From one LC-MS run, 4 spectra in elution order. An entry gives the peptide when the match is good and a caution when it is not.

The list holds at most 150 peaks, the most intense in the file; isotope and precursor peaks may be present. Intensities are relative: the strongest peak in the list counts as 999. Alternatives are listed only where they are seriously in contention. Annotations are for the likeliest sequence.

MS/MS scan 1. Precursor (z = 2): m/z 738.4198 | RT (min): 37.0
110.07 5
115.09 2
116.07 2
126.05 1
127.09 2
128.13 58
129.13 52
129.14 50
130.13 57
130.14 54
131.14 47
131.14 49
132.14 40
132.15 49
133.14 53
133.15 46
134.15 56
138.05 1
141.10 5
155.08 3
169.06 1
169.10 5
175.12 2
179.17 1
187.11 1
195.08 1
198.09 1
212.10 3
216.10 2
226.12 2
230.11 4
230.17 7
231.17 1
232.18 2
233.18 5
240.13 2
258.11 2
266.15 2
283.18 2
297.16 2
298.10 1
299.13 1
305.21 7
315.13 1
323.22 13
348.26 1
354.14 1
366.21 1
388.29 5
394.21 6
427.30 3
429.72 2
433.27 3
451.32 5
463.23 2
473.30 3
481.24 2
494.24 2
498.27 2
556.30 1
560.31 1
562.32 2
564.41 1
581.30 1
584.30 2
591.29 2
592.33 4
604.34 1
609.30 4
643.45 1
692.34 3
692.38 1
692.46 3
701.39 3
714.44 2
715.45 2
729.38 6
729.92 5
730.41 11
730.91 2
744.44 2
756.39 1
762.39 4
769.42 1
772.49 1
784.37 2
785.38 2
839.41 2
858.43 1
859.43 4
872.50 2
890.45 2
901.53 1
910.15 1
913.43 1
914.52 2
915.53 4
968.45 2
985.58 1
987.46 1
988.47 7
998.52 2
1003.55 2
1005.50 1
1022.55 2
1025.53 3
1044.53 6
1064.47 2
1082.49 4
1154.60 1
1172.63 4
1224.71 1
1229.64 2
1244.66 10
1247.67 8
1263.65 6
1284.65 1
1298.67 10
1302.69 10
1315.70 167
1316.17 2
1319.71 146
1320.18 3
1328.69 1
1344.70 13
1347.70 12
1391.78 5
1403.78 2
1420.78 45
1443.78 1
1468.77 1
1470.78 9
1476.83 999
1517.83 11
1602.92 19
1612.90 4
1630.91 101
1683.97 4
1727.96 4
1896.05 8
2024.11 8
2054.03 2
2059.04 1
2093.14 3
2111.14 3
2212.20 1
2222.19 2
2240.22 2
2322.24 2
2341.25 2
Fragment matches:
| m/z | ion |
|---|---|
| 451.32 | y1 |
| 564.41 | y2 |
| 692.46 | y3 |
| 914.52 | y5 |
| 433.27 | b1 |
| 562.32 | b2 |
| 784.37 | b4 |
| 1025.53 | b6 |
| 756.39 | a4 |
| 729.92 | precursor-17^2 |
| 305.21 | tag ion |
| 128.13 | reporter |
| 129.13 | reporter |
| 129.14 | reporter |
| 130.13 | reporter |
| 130.14 | reporter |
| 131.14 | reporter |
| 131.14 | reporter |
| 132.14 | reporter |
| 132.15 | reporter |
| 133.14 | reporter |
| 133.15 | reporter |
| 134.15 | reporter |
Putative peptide: (tmtpro)-QEAEQLK(tmtpro) with a sodium ion in place of a proton (+21.982 Da) (unlocalised), 40%
Observed mass: 1474.825 Da

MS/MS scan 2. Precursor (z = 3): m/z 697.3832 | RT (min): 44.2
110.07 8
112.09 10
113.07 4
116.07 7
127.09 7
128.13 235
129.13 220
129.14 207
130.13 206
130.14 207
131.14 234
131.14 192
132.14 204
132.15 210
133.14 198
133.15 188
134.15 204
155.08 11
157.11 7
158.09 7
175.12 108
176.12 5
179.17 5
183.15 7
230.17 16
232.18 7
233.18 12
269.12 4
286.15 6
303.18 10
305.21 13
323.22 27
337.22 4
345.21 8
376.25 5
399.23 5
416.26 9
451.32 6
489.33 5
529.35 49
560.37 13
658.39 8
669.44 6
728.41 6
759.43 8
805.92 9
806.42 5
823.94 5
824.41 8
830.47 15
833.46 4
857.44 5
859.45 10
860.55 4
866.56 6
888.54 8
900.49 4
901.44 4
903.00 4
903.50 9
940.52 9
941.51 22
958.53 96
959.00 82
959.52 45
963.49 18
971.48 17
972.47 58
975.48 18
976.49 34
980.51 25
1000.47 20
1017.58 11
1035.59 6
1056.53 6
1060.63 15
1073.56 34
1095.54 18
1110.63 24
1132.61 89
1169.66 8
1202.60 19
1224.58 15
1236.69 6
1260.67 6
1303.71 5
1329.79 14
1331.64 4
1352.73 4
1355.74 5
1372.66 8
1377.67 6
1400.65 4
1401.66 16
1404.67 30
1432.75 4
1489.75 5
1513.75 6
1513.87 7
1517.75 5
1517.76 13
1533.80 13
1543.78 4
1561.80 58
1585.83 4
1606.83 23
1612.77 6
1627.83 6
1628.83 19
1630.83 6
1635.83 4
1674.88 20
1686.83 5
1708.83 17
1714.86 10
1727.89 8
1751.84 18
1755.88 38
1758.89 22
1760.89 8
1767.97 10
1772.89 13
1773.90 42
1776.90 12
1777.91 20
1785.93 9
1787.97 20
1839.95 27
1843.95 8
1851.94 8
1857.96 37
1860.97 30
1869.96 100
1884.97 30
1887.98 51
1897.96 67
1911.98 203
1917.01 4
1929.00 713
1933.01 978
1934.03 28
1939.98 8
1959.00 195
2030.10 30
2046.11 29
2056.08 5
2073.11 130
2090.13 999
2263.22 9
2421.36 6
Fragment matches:
| m/z | ion |
|---|---|
| 175.12 | y1 |
| 303.18 | y2 |
| 416.26 | y3 |
| 529.35 | y4 |
| 658.39 | y5 |
| 759.43 | y6 |
| 830.47 | y7 |
| 958.53 | y8 |
| 1073.56 | y9 |
| 1202.60 | y10 |
| 888.54 | b2 |
| 1017.58 | b3 |
| 1132.61 | b4 |
| 1260.67 | b5 |
| 1432.75 | b7 |
| 1561.80 | b8 |
| 1674.88 | b9 |
| 1787.97 | b10 |
| 157.11 | y1-18 |
| 158.09 | y1-17 |
| 286.15 | y2-17 |
| 399.23 | y3-17 |
| 940.52 | y8-18 |
| 941.51 | y8-17 |
| 1056.53 | y9-17 |
| 1543.78 | b8-18 |
| 860.55 | a2 |
| 1533.80 | a8 |
| 2090.13 | precursor |
| 112.09 | imm R-17 |
| 305.21 | tag ion |
| 128.13 | reporter |
| 129.13 | reporter |
| 129.14 | reporter |
| 130.13 | reporter |
| 130.14 | reporter |
| 131.14 | reporter |
| 131.14 | reporter |
| 132.14 | reporter |
| 132.15 | reporter |
| 133.14 | reporter |
| 133.15 | reporter |
| 134.15 | reporter |
| 176.12 | y1+i |
Putative peptide: (tmtpro)-K(tmtpro)EEDQATEILQR + a sodium ion in place of a proton (+21.982 Da) (site open), 40%
Observed mass: 2089.128 Da

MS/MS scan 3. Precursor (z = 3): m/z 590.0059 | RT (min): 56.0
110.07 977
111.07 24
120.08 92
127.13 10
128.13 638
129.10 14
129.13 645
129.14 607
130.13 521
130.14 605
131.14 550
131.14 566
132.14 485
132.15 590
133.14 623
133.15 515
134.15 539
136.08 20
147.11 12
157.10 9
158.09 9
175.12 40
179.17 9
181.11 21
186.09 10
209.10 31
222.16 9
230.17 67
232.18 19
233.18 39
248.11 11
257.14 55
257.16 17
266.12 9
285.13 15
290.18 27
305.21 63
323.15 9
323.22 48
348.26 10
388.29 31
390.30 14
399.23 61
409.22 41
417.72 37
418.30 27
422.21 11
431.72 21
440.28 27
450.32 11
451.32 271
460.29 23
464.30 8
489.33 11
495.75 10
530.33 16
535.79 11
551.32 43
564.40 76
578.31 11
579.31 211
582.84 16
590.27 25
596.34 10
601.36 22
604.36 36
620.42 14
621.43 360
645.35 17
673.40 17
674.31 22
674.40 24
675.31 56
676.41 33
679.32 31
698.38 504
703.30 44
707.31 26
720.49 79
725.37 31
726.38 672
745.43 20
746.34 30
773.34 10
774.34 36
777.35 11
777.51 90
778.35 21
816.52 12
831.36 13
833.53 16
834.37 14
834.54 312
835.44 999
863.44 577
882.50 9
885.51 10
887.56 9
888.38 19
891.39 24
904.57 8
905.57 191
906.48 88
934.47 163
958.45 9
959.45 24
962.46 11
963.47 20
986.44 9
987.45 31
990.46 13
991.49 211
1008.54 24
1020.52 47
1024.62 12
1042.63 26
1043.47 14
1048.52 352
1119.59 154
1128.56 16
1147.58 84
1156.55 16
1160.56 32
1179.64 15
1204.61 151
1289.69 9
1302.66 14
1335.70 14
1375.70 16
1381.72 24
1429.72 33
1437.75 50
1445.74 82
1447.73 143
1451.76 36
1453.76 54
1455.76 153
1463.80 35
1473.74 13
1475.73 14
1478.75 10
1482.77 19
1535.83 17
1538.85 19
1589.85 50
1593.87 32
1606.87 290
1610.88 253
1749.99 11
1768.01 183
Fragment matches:
| m/z | ion |
|---|---|
| 451.32 | y1 |
| 564.40 | y2 |
| 621.43 | y3 |
| 720.49 | y4 |
| 777.51 | y5 |
| 834.54 | y6 |
| 905.57 | y7 |
| 1042.63 | y8 |
| 579.31 | b2 |
| 726.38 | b3 |
| 863.44 | b4 |
| 934.47 | b5 |
| 991.49 | b6 |
| 1048.52 | b7 |
| 1147.58 | b8 |
| 1204.61 | b9 |
| 551.32 | a2 |
| 698.38 | a3 |
| 835.44 | a4 |
| 906.48 | a5 |
| 1020.52 | a7 |
| 1119.59 | a8 |
| 1768.01 | precursor |
| 129.10 | internal GV-28 |
| 157.10 | internal GV |
| 181.11 | internal HA-28 |
| 186.09 | internal AGG |
| 209.10 | internal HA |
| 257.14 | internal FH-28 |
| 266.12 | internal HAG |
| 285.13 | internal FH |
| 323.15 | internal HAGG |
| 110.07 | imm H |
| 120.08 | imm F |
| 136.08 | imm Y |
| 305.21 | tag ion |
| 127.13 | reporter |
| 128.13 | reporter |
| 129.13 | reporter |
| 129.14 | reporter |
| 130.13 | reporter |
| 130.14 | reporter |
| 131.14 | reporter |
| 131.14 | reporter |
| 132.14 | reporter |
| 132.15 | reporter |
| 133.14 | reporter |
| 133.15 | reporter |
| 134.15 | reporter |
| 111.07 | imm H+i |
Putative peptide: (tmtpro)-Q(-nh3)YFHAGGVGLK(tmtpro), 75%
Observed mass: 1766.996 Da

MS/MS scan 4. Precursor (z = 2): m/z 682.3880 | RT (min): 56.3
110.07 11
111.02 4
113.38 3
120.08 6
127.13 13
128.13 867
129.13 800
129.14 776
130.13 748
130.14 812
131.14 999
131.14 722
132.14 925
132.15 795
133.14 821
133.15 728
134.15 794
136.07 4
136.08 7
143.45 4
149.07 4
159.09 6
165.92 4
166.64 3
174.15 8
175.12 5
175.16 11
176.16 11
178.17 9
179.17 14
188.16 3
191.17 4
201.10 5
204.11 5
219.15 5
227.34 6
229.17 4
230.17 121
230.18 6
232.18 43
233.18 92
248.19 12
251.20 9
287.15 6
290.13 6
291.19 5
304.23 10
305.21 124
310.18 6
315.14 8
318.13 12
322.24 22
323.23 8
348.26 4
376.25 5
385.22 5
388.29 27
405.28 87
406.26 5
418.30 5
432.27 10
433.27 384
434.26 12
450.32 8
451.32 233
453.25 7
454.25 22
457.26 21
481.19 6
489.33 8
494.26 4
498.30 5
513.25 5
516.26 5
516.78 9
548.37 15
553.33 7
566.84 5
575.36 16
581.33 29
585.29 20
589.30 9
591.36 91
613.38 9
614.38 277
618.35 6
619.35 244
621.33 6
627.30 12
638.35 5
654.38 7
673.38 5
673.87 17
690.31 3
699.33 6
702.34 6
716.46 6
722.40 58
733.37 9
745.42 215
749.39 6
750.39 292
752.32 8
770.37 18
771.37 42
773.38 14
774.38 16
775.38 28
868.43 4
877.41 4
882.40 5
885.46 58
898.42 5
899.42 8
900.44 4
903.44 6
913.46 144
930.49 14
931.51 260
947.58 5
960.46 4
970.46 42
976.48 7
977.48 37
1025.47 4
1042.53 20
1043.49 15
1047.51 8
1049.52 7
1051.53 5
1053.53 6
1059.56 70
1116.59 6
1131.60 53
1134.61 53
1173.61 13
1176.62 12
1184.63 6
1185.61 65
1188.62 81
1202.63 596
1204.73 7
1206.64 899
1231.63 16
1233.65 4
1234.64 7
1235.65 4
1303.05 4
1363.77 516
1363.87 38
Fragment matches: no assignments
Putative peptide: unknown
Observed mass: 1362.761 Da

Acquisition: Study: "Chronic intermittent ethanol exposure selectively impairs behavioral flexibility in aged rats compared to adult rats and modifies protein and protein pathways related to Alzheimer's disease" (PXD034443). Taxon: Rattus norvegicus. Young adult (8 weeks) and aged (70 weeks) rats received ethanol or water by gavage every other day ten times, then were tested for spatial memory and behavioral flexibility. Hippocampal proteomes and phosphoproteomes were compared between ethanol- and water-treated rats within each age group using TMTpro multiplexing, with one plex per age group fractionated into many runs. Experimental condition: material: hippocampus; time: aged (70 weeks old at start); tmt mix: ethanol gavage and water gavage rats; fraction: 18. Peptides were produced with trypsin as the protease. The spectra were recorded on Q Exactive HF.